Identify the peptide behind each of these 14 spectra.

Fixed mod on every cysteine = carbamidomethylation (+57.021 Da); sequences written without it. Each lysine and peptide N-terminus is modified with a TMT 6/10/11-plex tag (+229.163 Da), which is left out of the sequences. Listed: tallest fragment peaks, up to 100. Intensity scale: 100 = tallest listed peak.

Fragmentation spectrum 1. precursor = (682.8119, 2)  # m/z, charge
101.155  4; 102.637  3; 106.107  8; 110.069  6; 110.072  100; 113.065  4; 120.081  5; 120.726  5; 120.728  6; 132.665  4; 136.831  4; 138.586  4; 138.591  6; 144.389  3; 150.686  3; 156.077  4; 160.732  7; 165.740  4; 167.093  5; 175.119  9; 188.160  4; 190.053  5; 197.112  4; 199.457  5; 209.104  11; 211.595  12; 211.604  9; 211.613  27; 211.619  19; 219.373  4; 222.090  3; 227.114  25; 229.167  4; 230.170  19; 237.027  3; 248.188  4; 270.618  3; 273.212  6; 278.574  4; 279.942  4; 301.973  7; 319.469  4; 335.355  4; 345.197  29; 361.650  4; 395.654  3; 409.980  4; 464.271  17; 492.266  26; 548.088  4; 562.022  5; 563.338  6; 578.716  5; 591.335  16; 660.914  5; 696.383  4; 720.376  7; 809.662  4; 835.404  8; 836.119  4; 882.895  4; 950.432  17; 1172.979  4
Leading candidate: DFVEDDSTHA (99%)
PTMs: only the fixed ones
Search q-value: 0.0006
Measured neutral mass: 1363.609 Da
Peak assignments: 227.11 (y2), 345.20 (b1), 492.27 (b2), 591.34 (b3), 720.38 (b4), 835.40 (b5), 950.43 (b6), 209.10 (y2-H2O), 464.27 (a2), 563.34 (a3), 110.07 (immonium H), 120.08 (immonium F), 230.17 (cleaved tag)

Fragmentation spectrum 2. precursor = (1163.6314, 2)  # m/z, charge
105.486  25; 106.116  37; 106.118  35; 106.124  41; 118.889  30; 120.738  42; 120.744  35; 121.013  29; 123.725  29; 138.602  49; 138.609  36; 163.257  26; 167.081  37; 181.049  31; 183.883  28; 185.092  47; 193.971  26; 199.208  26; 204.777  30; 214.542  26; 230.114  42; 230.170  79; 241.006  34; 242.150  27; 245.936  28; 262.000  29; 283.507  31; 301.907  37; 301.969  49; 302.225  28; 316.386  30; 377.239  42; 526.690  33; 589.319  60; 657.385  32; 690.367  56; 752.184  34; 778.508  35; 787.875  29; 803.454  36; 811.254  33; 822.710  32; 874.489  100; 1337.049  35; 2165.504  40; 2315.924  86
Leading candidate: FPDTLAPSLQNQLSELLPN (90%)
PTMs: only the fixed ones
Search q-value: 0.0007
Measured neutral mass: 2325.248 Da
Peak assignments: 230.11 (y2), 377.24 (b1), 589.32 (b3), 690.37 (b4), 803.45 (b5), 874.49 (b6), 230.17 (cleaved tag)

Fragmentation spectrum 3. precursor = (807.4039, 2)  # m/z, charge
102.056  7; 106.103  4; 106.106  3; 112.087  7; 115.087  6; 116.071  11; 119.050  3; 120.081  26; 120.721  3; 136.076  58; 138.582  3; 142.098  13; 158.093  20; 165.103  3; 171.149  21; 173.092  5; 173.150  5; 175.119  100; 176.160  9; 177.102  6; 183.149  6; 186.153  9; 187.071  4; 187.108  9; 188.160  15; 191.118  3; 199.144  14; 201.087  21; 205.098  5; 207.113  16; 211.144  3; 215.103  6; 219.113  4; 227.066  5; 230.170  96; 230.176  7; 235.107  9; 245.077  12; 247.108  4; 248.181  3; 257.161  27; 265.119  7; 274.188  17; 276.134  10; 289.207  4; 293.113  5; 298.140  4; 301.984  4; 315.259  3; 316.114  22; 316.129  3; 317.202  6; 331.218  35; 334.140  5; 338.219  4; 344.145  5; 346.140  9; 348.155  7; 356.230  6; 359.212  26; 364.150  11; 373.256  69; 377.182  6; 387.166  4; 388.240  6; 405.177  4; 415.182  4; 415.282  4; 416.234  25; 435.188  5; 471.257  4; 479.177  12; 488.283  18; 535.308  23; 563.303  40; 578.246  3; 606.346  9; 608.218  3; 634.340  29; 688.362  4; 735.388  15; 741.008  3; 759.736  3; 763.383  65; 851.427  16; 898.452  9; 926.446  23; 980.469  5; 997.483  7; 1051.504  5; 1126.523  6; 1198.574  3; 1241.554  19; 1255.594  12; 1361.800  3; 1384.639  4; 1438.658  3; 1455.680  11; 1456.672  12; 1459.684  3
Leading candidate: EGFAEYAEDVVR (99%)
PTMs: only the fixed ones
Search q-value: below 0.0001
Measured neutral mass: 1612.793 Da
Peak assignments: 175.12 (y1), 274.19 (y2), 373.26 (y3), 488.28 (y4), 688.36 (y6), 851.43 (y7), 980.47 (y8), 1051.50 (y9), 1198.57 (y10), 1255.59 (y11), 359.21 (b1), 416.23 (b2), 563.30 (b3), 634.34 (b4), 763.38 (b5), 926.45 (b6), 997.48 (b7), 1126.52 (b8), 1241.55 (b9), 158.09 (y1-NH3), 257.16 (y2-NH3), 356.23 (y3-NH3), 471.26 (y4-NH3), 331.22 (a1), 388.24 (a2), 535.31 (a3), 606.35 (a4), 735.39 (a5), 898.45 (a6), 171.15 (int. VV-CO), 173.09 (int. AE-CO), 177.10 (int. GF-CO), 187.11 (int. DV-CO), 191.12 (int. FA-CO), 199.14 (int. VV), 201.09 (int. AE), 205.10 (int. GF), 207.11 (int. YA-CO), 215.10 (int. DV), 219.11 (int. FA), 227.07 (int. ED-H2O), 235.11 (int. YA), 245.08 (int. ED), 265.12 (int. EY-CO), 276.13 (int. GFA), 293.11 (int. EY), 316.11 (int. AED), 344.15 (int. EDV), 346.14 (int. AEY-H2O), 348.16 (int. FAE), 364.15 (int. AEY), 405.18 (int. GFAE), 415.18 (int. AEDV), 435.19 (int. AEYA), 479.18 (int. YAED), 102.06 (immonium E), 112.09 (immonium R-NH3), 120.08 (immonium F), 136.08 (immonium Y), 230.17 (cleaved tag)

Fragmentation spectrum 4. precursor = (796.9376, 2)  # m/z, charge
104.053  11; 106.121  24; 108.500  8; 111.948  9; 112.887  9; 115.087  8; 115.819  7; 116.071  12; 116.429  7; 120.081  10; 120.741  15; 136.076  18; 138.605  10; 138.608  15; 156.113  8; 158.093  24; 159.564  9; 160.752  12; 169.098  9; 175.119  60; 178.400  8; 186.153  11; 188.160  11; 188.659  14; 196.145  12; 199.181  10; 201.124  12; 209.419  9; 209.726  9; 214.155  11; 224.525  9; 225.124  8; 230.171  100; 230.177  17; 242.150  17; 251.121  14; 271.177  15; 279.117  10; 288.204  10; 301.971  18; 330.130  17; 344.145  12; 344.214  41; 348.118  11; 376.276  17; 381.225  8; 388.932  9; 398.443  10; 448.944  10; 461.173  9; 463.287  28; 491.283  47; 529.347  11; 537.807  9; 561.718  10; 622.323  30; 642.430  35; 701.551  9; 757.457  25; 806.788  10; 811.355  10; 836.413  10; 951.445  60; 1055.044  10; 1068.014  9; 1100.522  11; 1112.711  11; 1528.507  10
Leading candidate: NFMVDDILQIR (99%)
PTMs: only the fixed ones
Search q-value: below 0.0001
Measured neutral mass: 1591.861 Da
Peak assignments: 175.12 (y1), 288.20 (y2), 529.35 (y4), 642.43 (y5), 757.46 (y6), 344.21 (b1), 491.28 (b2), 622.32 (b3), 836.41 (b5), 951.45 (b6), 158.09 (y1-NH3), 271.18 (y2-NH3), 463.29 (a2), 330.13 (int. VDD), 344.15 (int. DDI), 461.17 (int. MVDD), 104.05 (immonium M), 120.08 (immonium F), 230.17 (cleaved tag)

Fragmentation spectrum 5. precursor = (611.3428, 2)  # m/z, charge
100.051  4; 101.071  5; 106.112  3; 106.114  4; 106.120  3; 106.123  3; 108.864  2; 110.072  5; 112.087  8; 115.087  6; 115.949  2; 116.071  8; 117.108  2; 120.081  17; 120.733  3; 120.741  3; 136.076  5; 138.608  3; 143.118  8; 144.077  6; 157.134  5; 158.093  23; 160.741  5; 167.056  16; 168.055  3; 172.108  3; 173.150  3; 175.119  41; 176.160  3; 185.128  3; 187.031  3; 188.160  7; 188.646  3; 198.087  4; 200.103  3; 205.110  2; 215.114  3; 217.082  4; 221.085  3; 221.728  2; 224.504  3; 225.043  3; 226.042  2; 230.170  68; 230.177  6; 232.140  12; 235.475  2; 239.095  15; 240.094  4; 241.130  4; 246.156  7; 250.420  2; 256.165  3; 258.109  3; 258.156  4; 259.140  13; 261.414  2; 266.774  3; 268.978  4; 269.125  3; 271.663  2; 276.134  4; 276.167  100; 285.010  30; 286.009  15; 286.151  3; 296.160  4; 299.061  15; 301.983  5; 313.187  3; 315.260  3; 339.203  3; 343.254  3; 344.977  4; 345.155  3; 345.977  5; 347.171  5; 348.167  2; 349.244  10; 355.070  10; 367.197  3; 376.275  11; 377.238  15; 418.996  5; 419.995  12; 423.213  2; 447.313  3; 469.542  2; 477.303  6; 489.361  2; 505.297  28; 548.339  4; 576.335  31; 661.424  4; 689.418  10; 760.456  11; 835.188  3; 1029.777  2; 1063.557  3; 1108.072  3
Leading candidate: FQALAADTR (99%)
PTMs: only the fixed ones
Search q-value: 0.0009
Measured neutral mass: 1220.671 Da
Peak assignments: 175.12 (y1), 276.17 (y2), 377.24 (b1), 505.30 (b2), 576.34 (b3), 689.42 (b4), 760.46 (b5), 158.09 (y1-NH3), 258.16 (y2-H2O), 259.14 (y2-NH3), 349.24 (a1), 477.30 (a2), 548.34 (a3), 661.42 (a4), 256.17 (int. ALA), 258.11 (int. AAD), 313.19 (int. QAL), 101.07 (immonium Q), 112.09 (immonium R-NH3), 120.08 (immonium F), 230.17 (cleaved tag)

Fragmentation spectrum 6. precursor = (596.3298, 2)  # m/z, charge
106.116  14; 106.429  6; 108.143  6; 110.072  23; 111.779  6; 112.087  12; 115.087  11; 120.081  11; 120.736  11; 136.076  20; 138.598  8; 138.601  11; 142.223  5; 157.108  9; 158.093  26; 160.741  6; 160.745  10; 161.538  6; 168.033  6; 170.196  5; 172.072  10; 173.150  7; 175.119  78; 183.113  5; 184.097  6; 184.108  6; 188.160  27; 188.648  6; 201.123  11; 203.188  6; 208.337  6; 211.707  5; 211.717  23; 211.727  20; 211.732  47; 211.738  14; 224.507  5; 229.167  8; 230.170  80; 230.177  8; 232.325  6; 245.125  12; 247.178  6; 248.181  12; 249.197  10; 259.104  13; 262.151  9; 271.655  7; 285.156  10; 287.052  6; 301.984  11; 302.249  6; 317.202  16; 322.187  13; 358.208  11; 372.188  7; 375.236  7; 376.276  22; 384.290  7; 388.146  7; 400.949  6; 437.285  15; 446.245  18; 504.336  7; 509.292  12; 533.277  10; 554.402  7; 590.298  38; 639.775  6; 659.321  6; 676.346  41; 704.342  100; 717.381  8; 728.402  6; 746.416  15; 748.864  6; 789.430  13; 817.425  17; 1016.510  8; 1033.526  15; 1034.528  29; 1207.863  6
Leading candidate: SESGNILSR (99%)
PTMs: only the fixed ones
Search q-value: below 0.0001
Measured neutral mass: 1190.645 Da
Peak assignments: 175.12 (y1), 262.15 (y2), 375.24 (y3), 746.42 (y7), 317.20 (b1), 446.25 (b2), 533.28 (b3), 590.30 (b4), 704.34 (b5), 817.43 (b6), 157.11 (y1-H2O), 158.09 (y1-NH3), 245.13 (y2-NH3), 358.21 (y3-NH3), 728.40 (y7-H2O), 676.35 (a5), 789.43 (a6), 259.10 (int. SGN), 285.16 (int. GNI), 372.19 (int. SGNI), 388.15 (int. ESGN), 112.09 (immonium R-NH3), 230.17 (cleaved tag)

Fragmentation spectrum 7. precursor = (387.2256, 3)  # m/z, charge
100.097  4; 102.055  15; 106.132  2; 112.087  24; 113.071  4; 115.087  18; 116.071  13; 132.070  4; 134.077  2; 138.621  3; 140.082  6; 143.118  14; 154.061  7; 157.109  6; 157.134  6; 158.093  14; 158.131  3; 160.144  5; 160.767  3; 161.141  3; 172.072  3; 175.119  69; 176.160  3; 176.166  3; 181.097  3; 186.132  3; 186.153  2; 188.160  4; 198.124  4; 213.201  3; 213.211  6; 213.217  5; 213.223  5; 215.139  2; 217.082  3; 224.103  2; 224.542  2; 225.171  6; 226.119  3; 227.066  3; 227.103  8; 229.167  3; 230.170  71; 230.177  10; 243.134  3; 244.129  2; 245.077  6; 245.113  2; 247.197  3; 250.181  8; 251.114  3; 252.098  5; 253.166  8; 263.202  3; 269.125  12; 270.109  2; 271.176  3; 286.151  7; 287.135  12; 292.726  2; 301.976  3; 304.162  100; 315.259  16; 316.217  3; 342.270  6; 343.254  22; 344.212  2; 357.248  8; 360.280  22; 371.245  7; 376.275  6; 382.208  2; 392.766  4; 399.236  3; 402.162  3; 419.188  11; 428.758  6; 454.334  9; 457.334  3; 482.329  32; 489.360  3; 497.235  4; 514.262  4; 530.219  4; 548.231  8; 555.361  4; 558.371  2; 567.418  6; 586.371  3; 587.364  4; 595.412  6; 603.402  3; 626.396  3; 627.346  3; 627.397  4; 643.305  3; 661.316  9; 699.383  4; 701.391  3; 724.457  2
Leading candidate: IRLEDER (95%)
PTMs: only the fixed ones
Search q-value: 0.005
Measured neutral mass: 1158.655 Da
Peak assignments: 175.12 (y1), 304.16 (y2), 419.19 (y3), 548.23 (y4), 661.32 (y5), 343.25 (b1), 250.18 (b2^2), 371.25 (b4^2), 428.76 (b5^2), 157.11 (y1-H2O), 158.09 (y1-NH3), 286.15 (y2-H2O), 287.14 (y2-NH3), 402.16 (y3-NH3), 530.22 (y4-H2O), 643.31 (y5-H2O), 482.33 (b2-NH3), 595.41 (b3-NH3), 724.46 (b4-NH3), 315.26 (a1), 215.14 (int. LE-CO), 217.08 (int. ED-CO), 227.07 (int. ED-H2O), 243.13 (int. LE), 245.08 (int. ED), 399.24 (int. RLE), 514.26 (int. RLED), 102.06 (immonium E), 112.09 (immonium R-NH3), 230.17 (cleaved tag)

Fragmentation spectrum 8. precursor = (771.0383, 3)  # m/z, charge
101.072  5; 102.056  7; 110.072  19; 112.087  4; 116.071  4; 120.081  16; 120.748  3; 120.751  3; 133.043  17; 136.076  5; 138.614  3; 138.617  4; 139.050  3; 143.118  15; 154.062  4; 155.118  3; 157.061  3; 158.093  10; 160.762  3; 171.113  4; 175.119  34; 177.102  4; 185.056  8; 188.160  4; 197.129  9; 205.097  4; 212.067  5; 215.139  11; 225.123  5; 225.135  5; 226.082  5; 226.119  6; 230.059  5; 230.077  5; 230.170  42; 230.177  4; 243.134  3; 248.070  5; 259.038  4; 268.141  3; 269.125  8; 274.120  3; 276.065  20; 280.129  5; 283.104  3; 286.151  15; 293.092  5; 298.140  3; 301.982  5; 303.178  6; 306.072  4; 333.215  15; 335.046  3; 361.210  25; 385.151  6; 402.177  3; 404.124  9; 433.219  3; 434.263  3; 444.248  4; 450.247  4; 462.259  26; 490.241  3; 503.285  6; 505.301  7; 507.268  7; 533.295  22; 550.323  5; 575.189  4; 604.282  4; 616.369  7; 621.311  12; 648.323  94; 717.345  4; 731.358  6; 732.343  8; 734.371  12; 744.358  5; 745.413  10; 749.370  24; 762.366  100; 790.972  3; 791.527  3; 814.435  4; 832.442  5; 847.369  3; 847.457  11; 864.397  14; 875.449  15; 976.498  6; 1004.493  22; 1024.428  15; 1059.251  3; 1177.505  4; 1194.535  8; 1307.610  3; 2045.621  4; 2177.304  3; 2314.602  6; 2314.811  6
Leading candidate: MTADNIEIGICDQNGFQR (99%)
PTMs: only the fixed ones
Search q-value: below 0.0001
Measured neutral mass: 2310.093 Da
Peak assignments: 175.12 (y1), 303.18 (y2), 450.25 (y3), 507.27 (y4), 621.31 (y5), 749.37 (y6), 864.40 (y7), 1024.43 (y8), 1194.54 (y10), 1307.61 (y11), 361.21 (b1), 462.26 (b2), 533.30 (b3), 648.32 (b4), 762.37 (b5), 875.45 (b6), 1004.49 (b7), 158.09 (y1-NH3), 286.15 (y2-NH3), 433.22 (y3-NH3), 490.24 (y4-NH3), 604.28 (y5-NH3), 732.34 (y6-NH3), 847.37 (y7-NH3), 1177.51 (y10-NH3), 444.25 (b2-H2O), 744.36 (b5-H2O), 333.22 (a1), 434.26 (a2), 505.30 (a3), 734.37 (a5), 847.46 (a6), 976.50 (a7), 143.12 (int. IG-CO), 171.11 (int. IG), 177.10 (int. GF-CO), 205.10 (int. GF), 215.14 (int. IE-CO), 225.12 (int. IE-H2O), 230.08 (int. DN), 243.13 (int. IE), 248.07 (int. CD-CO), 276.07 (int. CD), 404.12 (int. CDQ), 101.07 (immonium Q), 102.06 (immonium E), 112.09 (immonium R-NH3), 120.08 (immonium F), 133.04 (immonium C(cam)), 230.17 (cleaved tag)

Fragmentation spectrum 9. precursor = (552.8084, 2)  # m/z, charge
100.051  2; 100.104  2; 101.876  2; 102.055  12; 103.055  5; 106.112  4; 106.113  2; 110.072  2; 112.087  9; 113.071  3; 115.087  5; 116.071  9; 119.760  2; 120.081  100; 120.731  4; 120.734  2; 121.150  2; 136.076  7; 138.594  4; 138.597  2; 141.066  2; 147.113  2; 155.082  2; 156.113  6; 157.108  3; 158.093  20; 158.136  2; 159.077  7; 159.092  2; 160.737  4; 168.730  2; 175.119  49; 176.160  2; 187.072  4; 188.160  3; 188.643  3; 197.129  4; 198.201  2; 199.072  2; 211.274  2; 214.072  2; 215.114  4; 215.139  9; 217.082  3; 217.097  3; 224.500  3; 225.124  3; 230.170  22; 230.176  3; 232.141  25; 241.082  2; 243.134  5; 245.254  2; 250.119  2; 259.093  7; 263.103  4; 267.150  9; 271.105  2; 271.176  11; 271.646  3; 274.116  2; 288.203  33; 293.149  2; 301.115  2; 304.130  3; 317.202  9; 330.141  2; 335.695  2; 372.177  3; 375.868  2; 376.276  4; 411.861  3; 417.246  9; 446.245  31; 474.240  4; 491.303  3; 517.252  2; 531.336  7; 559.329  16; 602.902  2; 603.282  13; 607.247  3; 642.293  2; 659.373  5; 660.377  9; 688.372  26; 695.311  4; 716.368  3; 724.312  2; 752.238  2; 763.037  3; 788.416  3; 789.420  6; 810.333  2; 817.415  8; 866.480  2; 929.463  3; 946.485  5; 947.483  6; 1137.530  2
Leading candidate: SEIEELR (95%)
PTMs: only the fixed ones
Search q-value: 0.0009
Measured neutral mass: 1103.602 Da
Peak assignments: 175.12 (y1), 288.20 (y2), 417.25 (y3), 659.37 (y5), 788.42 (y6), 317.20 (b1), 446.25 (b2), 559.33 (b3), 688.37 (b4), 817.42 (b5), 157.11 (y1-H2O), 158.09 (y1-NH3), 271.18 (y2-NH3), 531.34 (a3), 660.38 (a4), 789.42 (a5), 372.18 (int. EIE), 102.06 (immonium E), 112.09 (immonium R-NH3), 230.17 (cleaved tag)

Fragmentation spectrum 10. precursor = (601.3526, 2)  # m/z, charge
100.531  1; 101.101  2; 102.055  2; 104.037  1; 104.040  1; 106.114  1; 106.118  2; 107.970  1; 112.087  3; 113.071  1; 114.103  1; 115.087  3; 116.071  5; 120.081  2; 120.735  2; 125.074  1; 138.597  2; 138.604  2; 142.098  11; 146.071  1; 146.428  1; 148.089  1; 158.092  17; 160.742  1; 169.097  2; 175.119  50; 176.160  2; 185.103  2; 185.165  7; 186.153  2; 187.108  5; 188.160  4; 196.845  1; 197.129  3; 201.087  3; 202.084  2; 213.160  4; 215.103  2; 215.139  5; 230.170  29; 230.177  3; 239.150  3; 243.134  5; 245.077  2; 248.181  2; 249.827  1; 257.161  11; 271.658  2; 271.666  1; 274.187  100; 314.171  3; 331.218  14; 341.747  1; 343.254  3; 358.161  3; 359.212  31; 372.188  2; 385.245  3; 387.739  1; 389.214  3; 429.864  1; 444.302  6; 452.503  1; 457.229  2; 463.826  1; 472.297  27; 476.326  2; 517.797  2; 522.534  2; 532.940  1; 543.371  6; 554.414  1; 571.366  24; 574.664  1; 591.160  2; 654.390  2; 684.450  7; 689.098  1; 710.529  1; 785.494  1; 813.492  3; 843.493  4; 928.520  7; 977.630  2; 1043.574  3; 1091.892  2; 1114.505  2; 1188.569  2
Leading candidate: ELVLEDVR (99%)
PTMs: only the fixed ones
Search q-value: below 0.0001
Measured neutral mass: 1200.691 Da
Peak assignments: 175.12 (y1), 274.19 (y2), 389.21 (y3), 843.49 (y7), 359.21 (b1), 472.30 (b2), 571.37 (b3), 684.45 (b4), 813.49 (b5), 928.52 (b6), 158.09 (y1-NH3), 257.16 (y2-NH3), 372.19 (y3-NH3), 331.22 (a1), 444.30 (a2), 543.37 (a3), 785.49 (a5), 185.17 (int. LV-CO), 187.11 (int. DV-CO), 213.16 (int. LV), 215.10 (int. DV), 215.14 (int. LE-CO), 243.13 (int. LE), 245.08 (int. ED), 358.16 (int. LED), 457.23 (int. VLED), 102.06 (immonium E), 112.09 (immonium R-NH3), 230.17 (cleaved tag)

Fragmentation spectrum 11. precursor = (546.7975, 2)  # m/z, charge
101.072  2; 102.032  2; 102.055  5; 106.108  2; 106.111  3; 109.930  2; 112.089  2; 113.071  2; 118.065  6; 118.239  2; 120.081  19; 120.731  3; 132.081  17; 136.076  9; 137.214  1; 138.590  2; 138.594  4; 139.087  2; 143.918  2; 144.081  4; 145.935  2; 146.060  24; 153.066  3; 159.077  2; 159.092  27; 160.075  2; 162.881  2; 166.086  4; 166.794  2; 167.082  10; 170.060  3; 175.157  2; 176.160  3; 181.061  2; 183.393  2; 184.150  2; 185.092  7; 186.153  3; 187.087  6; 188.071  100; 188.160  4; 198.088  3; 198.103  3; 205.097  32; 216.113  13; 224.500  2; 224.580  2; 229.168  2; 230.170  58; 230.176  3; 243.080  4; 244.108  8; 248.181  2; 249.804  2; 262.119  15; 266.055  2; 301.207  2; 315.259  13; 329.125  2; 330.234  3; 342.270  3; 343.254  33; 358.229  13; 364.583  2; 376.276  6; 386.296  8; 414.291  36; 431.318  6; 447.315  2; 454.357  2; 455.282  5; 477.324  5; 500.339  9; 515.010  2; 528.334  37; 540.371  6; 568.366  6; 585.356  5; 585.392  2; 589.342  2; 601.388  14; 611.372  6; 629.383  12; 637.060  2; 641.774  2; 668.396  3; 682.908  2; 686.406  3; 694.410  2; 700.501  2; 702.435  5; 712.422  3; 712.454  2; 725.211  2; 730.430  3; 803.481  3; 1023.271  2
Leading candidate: LANTTTGW (99%)
PTMs: only the fixed ones
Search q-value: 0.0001
Measured neutral mass: 1091.580 Da
Peak assignments: 205.10 (y1), 262.12 (y2), 343.25 (b1), 414.29 (b2), 528.33 (b3), 629.38 (b4), 730.43 (b5), 187.09 (y1-H2O), 244.11 (y2-H2O), 611.37 (b4-H2O), 712.42 (b5-H2O), 315.26 (a1), 386.30 (a2), 500.34 (a3), 601.39 (a4), 702.44 (a5), 159.09 (immonium W), 230.17 (cleaved tag)

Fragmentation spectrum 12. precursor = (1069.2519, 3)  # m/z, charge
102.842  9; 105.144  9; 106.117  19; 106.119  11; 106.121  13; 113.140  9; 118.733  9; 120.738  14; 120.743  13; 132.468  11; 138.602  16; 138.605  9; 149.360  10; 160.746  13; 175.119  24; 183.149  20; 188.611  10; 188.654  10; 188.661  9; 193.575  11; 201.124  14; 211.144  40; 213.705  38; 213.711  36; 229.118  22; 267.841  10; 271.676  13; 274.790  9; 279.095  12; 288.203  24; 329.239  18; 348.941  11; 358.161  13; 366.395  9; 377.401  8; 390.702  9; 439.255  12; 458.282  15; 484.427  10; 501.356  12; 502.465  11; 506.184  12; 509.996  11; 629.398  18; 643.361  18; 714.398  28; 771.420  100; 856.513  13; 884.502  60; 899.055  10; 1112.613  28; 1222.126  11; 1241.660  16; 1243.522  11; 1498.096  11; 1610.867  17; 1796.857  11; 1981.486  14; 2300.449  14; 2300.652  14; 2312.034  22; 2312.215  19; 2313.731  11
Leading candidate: VEQGAGILDEIAAVPLVEVAEEDVLELR (90%)
PTMs: only the fixed ones
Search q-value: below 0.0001
Measured neutral mass: 3204.734 Da
Peak assignments: 175.12 (y1), 288.20 (y2), 629.40 (y5), 1610.87 (y14), 329.24 (b1), 458.28 (b2), 643.36 (b4), 714.40 (b5), 771.42 (b6), 884.50 (b7), 1112.61 (b9), 1241.66 (b10), 856.51 (a7), 358.16 (int. LDE), 439.26 (int. PLVE)

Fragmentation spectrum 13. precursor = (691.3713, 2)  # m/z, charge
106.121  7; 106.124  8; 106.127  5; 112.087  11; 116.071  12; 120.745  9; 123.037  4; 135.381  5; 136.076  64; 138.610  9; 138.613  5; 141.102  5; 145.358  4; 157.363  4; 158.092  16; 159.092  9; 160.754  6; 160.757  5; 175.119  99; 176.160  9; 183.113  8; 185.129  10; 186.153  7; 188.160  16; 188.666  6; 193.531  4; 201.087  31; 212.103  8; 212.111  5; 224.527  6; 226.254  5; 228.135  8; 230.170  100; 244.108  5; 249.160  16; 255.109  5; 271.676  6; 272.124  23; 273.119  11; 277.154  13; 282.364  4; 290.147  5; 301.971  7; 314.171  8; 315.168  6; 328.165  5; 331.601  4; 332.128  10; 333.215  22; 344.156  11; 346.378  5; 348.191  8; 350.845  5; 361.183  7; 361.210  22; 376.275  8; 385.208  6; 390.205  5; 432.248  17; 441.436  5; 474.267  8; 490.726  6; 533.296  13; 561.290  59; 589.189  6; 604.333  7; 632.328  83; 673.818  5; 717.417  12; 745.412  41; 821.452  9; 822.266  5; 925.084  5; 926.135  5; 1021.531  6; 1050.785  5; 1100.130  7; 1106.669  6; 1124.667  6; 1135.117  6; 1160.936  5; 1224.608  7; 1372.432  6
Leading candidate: MAEALYIADR (99%)
PTMs: only the fixed ones
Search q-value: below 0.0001
Measured neutral mass: 1380.728 Da
Peak assignments: 175.12 (y1), 290.15 (y2), 361.18 (y3), 474.27 (y4), 821.45 (y7), 1021.53 (y9), 361.21 (b1), 432.25 (b2), 561.29 (b3), 632.33 (b4), 745.41 (b5), 158.09 (y1-NH3), 273.12 (y2-NH3), 344.16 (y3-NH3), 333.22 (a1), 533.30 (a3), 604.33 (a4), 717.42 (a5), 185.13 (int. AL), 201.09 (int. AE), 249.16 (int. LY-CO), 272.12 (int. AEA), 277.15 (int. LY), 314.17 (int. EAL), 348.19 (int. ALY), 385.21 (int. AEAL), 112.09 (immonium R-NH3), 136.08 (immonium Y), 230.17 (cleaved tag)

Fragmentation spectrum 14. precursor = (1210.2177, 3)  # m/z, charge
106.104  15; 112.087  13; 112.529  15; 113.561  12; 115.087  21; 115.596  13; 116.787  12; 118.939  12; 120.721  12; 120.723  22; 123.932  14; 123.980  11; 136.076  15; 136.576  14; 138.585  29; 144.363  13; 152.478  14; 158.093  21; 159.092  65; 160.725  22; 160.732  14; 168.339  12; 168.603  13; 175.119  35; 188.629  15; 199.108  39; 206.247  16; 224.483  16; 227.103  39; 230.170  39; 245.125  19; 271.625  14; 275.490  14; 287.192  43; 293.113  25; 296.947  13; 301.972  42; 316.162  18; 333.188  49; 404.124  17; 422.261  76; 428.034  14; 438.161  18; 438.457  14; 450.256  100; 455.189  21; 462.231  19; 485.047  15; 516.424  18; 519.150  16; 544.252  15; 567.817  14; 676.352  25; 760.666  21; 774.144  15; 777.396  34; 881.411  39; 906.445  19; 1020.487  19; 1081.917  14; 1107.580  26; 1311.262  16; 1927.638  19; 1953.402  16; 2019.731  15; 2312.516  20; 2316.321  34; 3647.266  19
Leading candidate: GYPETENTWEPENNLDCQDLIQQYEASR (90%)
PTMs: only the fixed ones
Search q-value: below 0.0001
Measured neutral mass: 3627.631 Da
Peak assignments: 175.12 (y1), 333.19 (y3), 462.23 (y4), 881.41 (y7), 1107.58 (y9), 287.19 (b1), 450.26 (b2), 676.35 (b4), 777.40 (b5), 906.45 (b6), 1020.49 (b7), 158.09 (y1-NH3), 245.13 (y2-NH3), 316.16 (y3-NH3), 422.26 (a2), 199.11 (int. PE-CO), 227.10 (int. PE), 293.11 (int. YE), 404.12 (int. DCQ), 455.19 (int. PENN), 519.15 (int. DCQD), 112.09 (immonium R-NH3), 136.08 (immonium Y), 159.09 (immonium W), 230.17 (cleaved tag)

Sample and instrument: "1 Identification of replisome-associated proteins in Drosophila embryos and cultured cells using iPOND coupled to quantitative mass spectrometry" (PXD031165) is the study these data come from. The sample material stems from Drosophila melanogaster. Sample conditions: material: whole embryos; time: 3-5 h after egg laying (post-MZT); extract: iPOND streptavidin pull-down of EdU-labelled nascent chromatin; multiplexed conditions: EdU pulse and thymidine chase replicates. Digestion: trypsin. The fragmentation method was HCD.